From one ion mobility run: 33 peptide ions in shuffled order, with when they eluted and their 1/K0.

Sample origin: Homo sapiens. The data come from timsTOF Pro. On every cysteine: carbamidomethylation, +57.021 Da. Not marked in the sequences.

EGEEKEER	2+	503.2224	6.2	0.834
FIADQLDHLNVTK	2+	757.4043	57.9	1.064
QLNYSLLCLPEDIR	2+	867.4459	85.2	1.093
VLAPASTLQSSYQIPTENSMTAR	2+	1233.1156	67.0	1.336
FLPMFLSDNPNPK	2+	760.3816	74.6	1.046
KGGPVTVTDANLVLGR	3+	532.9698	52.0	0.780
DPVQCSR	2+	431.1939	6.8	0.782
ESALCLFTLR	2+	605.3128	76.4	0.916
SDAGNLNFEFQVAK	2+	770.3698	62.9	1.025
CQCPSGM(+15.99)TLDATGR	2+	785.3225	27.9	1.003
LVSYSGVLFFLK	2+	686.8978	95.1	1.002
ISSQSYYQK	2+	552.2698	21.9	0.868
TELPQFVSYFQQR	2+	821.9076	78.9	1.077
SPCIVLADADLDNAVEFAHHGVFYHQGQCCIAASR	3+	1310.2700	78.0	1.333
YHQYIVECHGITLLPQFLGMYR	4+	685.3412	85.1	0.870
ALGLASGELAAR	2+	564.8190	47.7	0.926
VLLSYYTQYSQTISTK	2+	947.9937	67.0	1.177
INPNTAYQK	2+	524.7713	21.5	0.835
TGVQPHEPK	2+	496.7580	8.9	0.822
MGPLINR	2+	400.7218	32.6	0.765
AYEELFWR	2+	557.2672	64.2	0.886
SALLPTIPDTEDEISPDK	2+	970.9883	73.3	1.149
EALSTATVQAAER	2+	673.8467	37.7	0.972
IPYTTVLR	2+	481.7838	46.9	0.844
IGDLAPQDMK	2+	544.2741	39.7	0.898
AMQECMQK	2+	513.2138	15.3	0.840
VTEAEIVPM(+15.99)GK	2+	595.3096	36.7	0.895
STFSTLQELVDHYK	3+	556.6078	76.1	0.842
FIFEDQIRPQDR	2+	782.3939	53.5	1.047
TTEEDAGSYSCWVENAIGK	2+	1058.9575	71.4	1.184
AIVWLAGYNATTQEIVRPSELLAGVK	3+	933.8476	94.6	1.004
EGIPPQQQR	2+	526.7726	19.1	0.829
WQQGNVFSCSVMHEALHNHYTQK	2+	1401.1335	53.0	1.358